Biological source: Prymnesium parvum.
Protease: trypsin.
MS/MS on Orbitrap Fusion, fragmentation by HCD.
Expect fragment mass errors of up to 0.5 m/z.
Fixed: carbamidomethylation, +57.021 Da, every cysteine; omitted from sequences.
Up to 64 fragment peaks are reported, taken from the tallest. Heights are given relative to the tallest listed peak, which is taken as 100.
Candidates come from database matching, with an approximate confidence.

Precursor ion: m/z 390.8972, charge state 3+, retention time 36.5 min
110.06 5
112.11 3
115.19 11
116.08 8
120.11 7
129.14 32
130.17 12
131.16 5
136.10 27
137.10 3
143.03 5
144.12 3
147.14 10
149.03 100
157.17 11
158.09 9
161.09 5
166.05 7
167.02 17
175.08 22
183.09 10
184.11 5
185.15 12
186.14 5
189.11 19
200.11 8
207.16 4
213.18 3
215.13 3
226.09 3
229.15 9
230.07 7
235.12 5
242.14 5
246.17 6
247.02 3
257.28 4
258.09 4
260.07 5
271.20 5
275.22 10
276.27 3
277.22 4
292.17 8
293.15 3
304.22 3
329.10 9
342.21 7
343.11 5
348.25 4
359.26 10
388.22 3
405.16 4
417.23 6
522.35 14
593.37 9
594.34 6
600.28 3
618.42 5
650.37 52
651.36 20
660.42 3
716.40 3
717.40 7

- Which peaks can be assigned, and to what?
  147.14 [y(1)], 275.22 [y(2)], 388.22 [y(3)], 716.40 [y(6)], 200.11 [b(2)], 271.20 [b(3)], 342.21 [b(4)], 129.14 [y(1)-H2O], 183.09 [b(2)-NH3], 650.37 [b(7)-H2O], 651.36 [b(7)-H2O isotope]

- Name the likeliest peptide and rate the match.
  AQAALVNDLKK [99%]

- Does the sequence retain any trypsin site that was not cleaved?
  1 left uncut: after K10.